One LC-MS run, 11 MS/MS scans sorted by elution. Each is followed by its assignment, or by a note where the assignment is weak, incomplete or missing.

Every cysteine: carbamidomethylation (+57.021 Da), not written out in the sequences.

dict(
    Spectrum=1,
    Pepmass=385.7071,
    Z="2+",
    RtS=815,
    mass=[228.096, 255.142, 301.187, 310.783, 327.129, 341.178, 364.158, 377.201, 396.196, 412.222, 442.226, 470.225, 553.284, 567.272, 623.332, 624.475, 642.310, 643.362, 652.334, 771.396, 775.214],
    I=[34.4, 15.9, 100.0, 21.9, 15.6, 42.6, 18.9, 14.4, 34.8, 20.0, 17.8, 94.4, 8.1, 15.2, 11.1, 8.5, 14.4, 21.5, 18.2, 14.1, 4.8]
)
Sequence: EPDKPGK
Probability: 60%
Other contenders: anything else (40%)
Labelled peaks: 301.19 -> y3; 470.23 -> b4; 442.23 -> a4; 567.27 -> b5

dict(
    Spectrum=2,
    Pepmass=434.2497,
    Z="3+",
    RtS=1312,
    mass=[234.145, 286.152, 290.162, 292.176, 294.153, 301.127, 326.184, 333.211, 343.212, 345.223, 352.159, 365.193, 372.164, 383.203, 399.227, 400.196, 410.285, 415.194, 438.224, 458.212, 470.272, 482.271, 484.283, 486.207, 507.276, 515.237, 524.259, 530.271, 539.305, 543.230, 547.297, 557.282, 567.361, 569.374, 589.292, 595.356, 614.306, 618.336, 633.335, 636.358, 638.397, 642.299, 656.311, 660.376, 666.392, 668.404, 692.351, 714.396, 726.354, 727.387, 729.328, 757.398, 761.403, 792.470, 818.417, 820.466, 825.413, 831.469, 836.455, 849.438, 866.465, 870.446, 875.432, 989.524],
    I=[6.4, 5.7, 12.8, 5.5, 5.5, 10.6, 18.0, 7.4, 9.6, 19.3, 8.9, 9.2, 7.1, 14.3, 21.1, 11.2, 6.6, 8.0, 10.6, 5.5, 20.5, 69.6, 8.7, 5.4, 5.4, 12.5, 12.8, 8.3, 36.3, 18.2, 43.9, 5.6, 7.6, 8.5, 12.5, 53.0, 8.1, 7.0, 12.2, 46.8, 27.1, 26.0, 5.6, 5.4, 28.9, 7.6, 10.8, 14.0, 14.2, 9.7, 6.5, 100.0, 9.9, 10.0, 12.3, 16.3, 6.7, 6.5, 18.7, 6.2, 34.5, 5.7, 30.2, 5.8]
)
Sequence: KIALGGGAYHVSK
Probability: 90%
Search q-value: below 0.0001 | From protein: TonB-dependent receptor (CCNA_00028, A0A0H3C5S7)
Labelled peaks: 875.43 -> y9; 470.27 -> y4; 818.42 -> y8; 633.34 -> y5; 438.22 -> y9++; 761.40 -> y7; 668.40 -> b8; 333.21 -> y3; 831.47 -> b9; 234.15 -> y2
Probable second peptide in the scan: LRPDLAPGHVAR (3+), giving 345.22 -> y3; 482.27 -> b4; 539.31 -> y5; 595.36 -> b5; 636.36 -> y6; 666.39 -> b6; 820.47 -> b8

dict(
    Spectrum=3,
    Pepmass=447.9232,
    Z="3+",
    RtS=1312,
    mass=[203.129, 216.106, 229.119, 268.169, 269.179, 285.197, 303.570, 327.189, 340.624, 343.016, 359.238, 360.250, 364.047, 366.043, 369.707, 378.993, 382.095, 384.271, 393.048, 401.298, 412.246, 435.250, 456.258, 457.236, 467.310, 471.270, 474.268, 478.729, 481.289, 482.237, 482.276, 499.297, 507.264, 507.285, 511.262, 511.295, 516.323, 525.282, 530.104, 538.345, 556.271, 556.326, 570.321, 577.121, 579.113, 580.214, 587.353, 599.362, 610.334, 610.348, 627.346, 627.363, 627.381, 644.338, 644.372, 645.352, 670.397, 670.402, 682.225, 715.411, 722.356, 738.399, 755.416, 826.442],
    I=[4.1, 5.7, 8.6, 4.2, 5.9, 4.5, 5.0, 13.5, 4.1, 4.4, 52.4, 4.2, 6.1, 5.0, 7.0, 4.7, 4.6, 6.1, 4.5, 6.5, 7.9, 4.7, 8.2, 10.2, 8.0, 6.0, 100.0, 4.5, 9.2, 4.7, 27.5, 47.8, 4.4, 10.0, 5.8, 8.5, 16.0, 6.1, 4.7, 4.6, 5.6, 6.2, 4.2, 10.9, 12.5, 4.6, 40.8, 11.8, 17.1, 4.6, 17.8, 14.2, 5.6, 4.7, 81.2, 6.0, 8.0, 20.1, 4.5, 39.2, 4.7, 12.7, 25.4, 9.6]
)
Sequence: KRVDQAGLDLAR
Probability: 99%
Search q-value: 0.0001 | From protein: Intermediate filament-like cell shape determinant creS (creS, A0A0H3CD98)
Labelled peaks: 474.27 -> y4; 644.37 -> y6; 359.24 -> y3; 499.30 -> b4; 587.35 -> y5; 715.41 -> y7; 482.28 -> b4-NH3; 755.42 -> b7; 627.35 -> y6-NH3; 610.33 -> b5-NH3; 627.36 -> b5; 738.40 -> b7-NH3; 599.36 -> a5; 457.24 -> y4-NH3; 826.44 -> y8-NH3; 481.29 -> b4-H2O; 229.12 -> LD internal; 456.26 -> y4-H2O; 384.27 -> b3; 570.32 -> y5-NH3

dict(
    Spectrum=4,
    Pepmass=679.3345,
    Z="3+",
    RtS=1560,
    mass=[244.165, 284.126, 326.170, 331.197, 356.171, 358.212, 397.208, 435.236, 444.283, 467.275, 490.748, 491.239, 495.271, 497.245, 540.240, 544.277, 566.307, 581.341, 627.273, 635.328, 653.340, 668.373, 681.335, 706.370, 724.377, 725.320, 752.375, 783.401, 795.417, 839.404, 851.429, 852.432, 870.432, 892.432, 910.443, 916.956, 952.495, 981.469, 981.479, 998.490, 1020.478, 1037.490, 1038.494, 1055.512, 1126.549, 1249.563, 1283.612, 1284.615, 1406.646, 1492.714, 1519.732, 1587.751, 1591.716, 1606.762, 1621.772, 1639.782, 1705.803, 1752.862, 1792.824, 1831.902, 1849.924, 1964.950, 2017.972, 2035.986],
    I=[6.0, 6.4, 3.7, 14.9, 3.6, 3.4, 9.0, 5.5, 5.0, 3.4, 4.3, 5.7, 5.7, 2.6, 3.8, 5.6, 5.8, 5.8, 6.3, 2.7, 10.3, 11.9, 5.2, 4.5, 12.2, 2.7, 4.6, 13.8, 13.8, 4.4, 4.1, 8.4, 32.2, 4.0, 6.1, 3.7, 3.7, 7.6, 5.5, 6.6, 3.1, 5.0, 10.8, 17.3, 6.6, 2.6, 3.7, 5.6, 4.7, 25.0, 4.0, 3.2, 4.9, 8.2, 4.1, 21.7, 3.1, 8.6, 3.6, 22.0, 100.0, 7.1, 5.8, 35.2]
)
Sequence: ADPLFHASAAGQSDSHLSPK
Probability: 99%
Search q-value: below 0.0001 | From protein: TonB-dependent outer membrane channel HutA (hutA, A0A0H3CA06)
Labelled peaks: 1849.92 -> y18; 2035.99 -> precursor; 870.43 -> y8; 1492.71 -> y15; 1831.90 -> y18-H2O; 1639.78 -> y16; 1055.51 -> y10; 331.20 -> y3; 783.40 -> y7; 724.38 -> a7; 668.37 -> y6; 1038.49 -> b11; 653.34 -> a6; 397.21 -> b4; 1752.86 -> y17; 981.47 -> y9-NH3; 1964.95 -> y19; 1126.55 -> y11; 998.49 -> y9; 284.13 -> b3; 910.44 -> b9; 244.17 -> y2; 581.34 -> y5; 566.31 -> PLFHA internal; 491.24 -> b10++; 495.27 -> PLFH internal; 1284.62 -> y13; 544.28 -> b5; 981.48 -> b10; 435.24 -> HLSP internal; 681.34 -> b6; 444.28 -> y4; 752.38 -> b7; 839.40 -> b8; 490.75 -> y9-H2O++; 1621.77 -> y16-H2O; 892.43 -> b9-H2O; 916.96 -> y18-NH3++; 326.17 -> DPL internal; 356.17 -> FHA internal; 1792.82 -> b18; 358.21 -> PLF internal; 1705.80 -> b17

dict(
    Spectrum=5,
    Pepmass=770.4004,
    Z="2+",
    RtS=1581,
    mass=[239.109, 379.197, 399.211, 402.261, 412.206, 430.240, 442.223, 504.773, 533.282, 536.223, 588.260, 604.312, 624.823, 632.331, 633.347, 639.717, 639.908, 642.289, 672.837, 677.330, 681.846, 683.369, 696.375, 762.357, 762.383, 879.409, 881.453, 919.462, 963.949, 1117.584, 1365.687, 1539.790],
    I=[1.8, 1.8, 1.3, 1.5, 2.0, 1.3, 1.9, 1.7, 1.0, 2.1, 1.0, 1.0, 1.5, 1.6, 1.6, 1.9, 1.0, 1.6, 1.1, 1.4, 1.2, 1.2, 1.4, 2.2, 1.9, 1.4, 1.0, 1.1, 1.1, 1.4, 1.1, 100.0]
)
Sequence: YIQQAIEYEARR
Probability: 90%
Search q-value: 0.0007 | From protein: Aspartyl/glutamyl-tRNA(Asn/Gln) amidotransferase subunit B (gatB, Q9A5L1)
Labelled peaks: 412.21 -> y6++; 632.33 -> y10++; 402.26 -> y3; 1117.58 -> y9-H2O; 677.33 -> y5-NH3; 1365.69 -> b11; 919.46 -> y7-NH3; 533.28 -> b4; 604.31 -> b5

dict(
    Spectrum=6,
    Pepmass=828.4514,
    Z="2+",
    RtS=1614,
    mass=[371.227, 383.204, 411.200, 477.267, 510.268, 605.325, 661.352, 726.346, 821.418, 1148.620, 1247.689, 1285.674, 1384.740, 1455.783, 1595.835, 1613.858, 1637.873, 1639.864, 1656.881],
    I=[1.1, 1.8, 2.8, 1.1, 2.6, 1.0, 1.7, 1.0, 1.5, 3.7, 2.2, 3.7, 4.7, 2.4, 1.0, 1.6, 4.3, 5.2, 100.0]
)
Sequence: KLEPASQQILENASK
Probability: 60%
Other contenders: anything else (40%)
Labelled peaks: 1285.67 -> y12; 661.35 -> y6; 371.23 -> b3

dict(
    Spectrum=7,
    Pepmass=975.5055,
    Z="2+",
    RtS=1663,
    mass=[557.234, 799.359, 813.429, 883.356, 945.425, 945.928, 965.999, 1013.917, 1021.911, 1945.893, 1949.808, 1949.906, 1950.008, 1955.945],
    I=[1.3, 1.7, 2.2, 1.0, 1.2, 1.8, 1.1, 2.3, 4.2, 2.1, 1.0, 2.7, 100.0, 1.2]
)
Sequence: DAAGNQLEPLKPAAEQAAR
Probability: 60%
Other contenders: anything else (40%)
Labelled peaks: 1950.01 -> precursor; 813.43 -> y8; 799.36 -> b8; 557.23 -> b6

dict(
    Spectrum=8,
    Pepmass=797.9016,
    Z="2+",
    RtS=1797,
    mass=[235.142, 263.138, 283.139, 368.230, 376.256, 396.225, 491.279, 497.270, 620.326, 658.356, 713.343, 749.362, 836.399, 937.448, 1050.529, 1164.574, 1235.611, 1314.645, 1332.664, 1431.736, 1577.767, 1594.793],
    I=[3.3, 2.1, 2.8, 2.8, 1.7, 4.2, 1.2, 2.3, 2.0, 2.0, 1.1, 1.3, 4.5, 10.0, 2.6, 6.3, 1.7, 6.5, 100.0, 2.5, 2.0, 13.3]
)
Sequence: YVAPQVWAYREGR
Probability: 85%
Other contenders: anything else (15%)
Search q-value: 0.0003 | From protein: Lipid-A-disaccharide synthase (lpxB, A0A0H3C7X4)
Labelled peaks: 1332.66 -> y11; 1594.79 -> precursor; 937.45 -> y7; 1314.65 -> y11-H2O; 1164.57 -> y9; 235.14 -> a2; 1431.74 -> y12; 263.14 -> b2; 658.36 -> b6

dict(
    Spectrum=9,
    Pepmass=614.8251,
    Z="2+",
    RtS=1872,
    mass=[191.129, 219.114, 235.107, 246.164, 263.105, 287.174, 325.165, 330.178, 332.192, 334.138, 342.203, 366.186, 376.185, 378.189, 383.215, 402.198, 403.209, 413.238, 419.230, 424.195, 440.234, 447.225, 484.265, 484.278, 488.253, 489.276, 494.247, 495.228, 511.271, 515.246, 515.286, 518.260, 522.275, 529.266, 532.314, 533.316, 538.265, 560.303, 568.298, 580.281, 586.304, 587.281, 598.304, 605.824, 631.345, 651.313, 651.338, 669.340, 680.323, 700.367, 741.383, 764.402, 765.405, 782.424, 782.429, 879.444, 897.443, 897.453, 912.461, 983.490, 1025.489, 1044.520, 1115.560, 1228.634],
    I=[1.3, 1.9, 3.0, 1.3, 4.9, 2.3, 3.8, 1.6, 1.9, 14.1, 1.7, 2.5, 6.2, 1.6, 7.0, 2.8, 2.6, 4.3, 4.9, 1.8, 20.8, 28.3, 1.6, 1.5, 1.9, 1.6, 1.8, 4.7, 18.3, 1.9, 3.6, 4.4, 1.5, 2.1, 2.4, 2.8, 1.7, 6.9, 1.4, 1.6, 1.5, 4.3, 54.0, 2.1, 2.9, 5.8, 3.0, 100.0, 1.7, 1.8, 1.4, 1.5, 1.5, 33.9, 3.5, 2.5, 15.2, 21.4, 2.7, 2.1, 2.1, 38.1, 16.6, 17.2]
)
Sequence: LAFDIASAGHAR
Probability: 99%
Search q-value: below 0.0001 | From protein: UPF0262 protein CCNA_02430 (CCNA_02430, B8GZA6)
Labelled peaks: 669.34 -> y7; 598.30 -> y6; 1044.52 -> y10; 447.23 -> b4; 897.45 -> y9; 440.23 -> y4; 511.27 -> y5; 1228.63 -> precursor; 1115.56 -> y11; 334.14 -> AFD internal; 383.22 -> y3; 560.30 -> b5; 376.19 -> FDI internal; 419.23 -> a4; 782.43 -> y8; 651.34 -> y7-H2O; 631.35 -> b6; 366.19 -> y3-NH3; 879.44 -> y9-H2O; 532.31 -> a5; 983.49 -> b10; 605.82 -> precursor-H2O++; 219.11 -> AF internal; 332.19 -> b3; 700.37 -> b7-H2O; 494.25 -> y5-NH3; 765.41 -> y8-NH3; 764.40 -> y8-H2O

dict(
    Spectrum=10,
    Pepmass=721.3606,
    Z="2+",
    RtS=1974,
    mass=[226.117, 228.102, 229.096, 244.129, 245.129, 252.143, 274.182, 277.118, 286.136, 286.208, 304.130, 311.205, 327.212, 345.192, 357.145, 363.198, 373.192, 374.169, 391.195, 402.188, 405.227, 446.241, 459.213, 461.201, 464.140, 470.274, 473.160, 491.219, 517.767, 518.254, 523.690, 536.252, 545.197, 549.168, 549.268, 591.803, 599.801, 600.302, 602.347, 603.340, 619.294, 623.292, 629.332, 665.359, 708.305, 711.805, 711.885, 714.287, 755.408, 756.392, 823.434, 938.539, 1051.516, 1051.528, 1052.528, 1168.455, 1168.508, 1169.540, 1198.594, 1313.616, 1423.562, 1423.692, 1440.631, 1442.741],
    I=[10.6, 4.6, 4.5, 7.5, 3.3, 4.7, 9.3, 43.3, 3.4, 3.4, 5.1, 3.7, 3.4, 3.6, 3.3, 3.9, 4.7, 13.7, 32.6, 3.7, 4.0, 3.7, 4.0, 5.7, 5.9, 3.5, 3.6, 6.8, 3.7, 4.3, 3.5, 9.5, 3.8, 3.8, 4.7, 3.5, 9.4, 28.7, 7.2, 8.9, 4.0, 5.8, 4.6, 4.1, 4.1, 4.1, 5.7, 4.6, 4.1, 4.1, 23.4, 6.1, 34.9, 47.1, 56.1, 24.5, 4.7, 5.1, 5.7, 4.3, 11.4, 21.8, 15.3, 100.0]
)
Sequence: KDFPMTGYVEVR
Probability: 90%
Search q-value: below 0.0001 | From protein: NADH-quinone oxidoreductase subunit C (nuoC, Q9A6X2)
Labelled peaks: 1052.53 -> y9 13C; 1051.53 -> y9; 391.20 -> b3; 823.43 -> y7; 374.17 -> b3-NH3; 226.12 -> b2-H2O; 599.80 -> y10++; 244.13 -> b2; 1198.59 -> y10; 373.19 -> b3-H2O; 1313.62 -> y11; 665.36 -> y5; 619.29 -> b5; 363.20 -> a3

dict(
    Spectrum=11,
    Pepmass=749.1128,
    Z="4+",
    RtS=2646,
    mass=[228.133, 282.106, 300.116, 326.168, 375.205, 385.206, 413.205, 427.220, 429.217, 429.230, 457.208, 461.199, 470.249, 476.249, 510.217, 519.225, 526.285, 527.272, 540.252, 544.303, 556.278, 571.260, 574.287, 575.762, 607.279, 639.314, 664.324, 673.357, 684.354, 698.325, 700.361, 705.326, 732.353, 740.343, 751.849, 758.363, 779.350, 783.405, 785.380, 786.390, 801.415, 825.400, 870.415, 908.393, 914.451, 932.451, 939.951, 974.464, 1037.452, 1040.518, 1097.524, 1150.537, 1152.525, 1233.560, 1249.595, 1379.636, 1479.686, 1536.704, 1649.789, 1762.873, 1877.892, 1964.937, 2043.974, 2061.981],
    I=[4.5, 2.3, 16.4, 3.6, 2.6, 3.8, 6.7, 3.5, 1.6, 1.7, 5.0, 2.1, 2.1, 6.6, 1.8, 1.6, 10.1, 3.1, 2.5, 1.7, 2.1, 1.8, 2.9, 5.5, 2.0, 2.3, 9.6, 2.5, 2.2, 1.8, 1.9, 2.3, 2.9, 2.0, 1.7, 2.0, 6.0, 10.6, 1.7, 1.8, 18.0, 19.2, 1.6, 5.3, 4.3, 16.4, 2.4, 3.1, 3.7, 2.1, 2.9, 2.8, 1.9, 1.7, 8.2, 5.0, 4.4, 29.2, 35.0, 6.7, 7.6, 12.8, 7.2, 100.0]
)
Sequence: VQFTPDLMPSDILGTEVLEEDHGTGHR
Probability: 99%
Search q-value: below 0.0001 | From protein: AAA-family ATPase (CCNA_02917, A0A0H3CBU4)
Labelled peaks: 2061.98 -> y19; 1649.79 -> y15; 1536.70 -> y14; 825.40 -> y15++; 801.42 -> b7; 932.45 -> b8; 1964.94 -> y18; 783.41 -> b7-H2O; 526.29 -> PSDIL internal; 664.32 -> y6; 1249.60 -> y11; 1877.89 -> y17; 2043.97 -> y19-H2O; 413.21 -> PSDI internal; 1762.87 -> y16; 476.25 -> b4; 779.35 -> y7; 575.76 -> y10++; 908.39 -> y8; 457.21 -> PDLM internal; 228.13 -> b2; 1479.69 -> y13; 914.45 -> b8-H2O; 1037.45 -> y9; 427.22 -> TPDL internal; 527.27 -> y5; 974.46 -> y18-NH3++; 1150.54 -> y10; 375.21 -> b3; 470.25 -> y4; 556.28 -> b5-NH3; 740.34 -> y13++; 510.22 -> y9-H2O++; 429.22 -> LMPS internal; 519.23 -> y9++

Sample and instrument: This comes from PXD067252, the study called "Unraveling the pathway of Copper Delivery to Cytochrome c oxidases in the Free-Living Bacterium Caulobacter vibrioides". The sample derives from Caulobacter vibrioides NA1000. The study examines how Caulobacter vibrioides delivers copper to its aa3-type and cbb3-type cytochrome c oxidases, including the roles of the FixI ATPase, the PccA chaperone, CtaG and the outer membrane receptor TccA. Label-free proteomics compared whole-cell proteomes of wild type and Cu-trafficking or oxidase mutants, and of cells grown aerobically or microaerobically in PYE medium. Peptides were generated by digestion with trypsin. Spectra were acquired on timsTOF Pro.